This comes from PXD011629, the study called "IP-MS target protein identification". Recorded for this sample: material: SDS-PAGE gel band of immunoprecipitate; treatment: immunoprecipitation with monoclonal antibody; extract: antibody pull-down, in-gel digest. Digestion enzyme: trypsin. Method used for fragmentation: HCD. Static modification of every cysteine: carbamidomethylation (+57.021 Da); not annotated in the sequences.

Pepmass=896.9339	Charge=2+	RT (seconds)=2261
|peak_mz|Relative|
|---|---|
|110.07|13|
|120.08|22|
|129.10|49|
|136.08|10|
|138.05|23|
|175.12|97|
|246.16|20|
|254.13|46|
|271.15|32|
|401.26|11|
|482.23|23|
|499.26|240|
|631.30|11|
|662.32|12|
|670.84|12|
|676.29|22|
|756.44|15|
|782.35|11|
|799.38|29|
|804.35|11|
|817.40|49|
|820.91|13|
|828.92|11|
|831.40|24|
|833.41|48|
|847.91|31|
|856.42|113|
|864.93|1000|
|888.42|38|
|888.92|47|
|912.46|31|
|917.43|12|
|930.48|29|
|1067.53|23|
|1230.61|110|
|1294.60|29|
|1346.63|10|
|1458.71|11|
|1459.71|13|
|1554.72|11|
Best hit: NRLDYHISVQNM[Oxidation]MR [0.55]; or NRLDYHISVQNMM[Oxidation]R [0.45]
The peaks do not settle the modification site.
Source protein: ATP synthase peripheral stalk subunit b, mitochondrial (ATP5PB, P24539); Residues: 195-208; Protein's organism: Homo sapiens; Precursor neutral mass: 1791.853 Da
Peak annotations for the leading candidate:
* 175.12 = y1
* 1294.60 = y10
* 271.15 = b2
* 499.26 = b4
* 662.32 = b5
* 799.38 = b6
* 912.46 = b7
* 670.84 = b11++
* 631.30 = y5-CH4SO
* 817.40 = y7-CH4SO
* 930.48 = y8-CH4SO
* 1067.53 = y9-CH4SO
* 1230.61 = y10-CH4SO
* 1458.71 = y12-CH4SO
* 831.40 = y13-NH3++
* 254.13 = b2-NH3
* 482.23 = b4-NH3
* 782.35 = b6-NH3
* 864.93 = precursor-CH4SO++
* 888.42 = precursor-NH3++
* 110.07 = immonium H
* 136.08 = immonium Y
* 888.92 = precursor-NH3++ isotope
* 1459.71 = y12-CH4SO isotope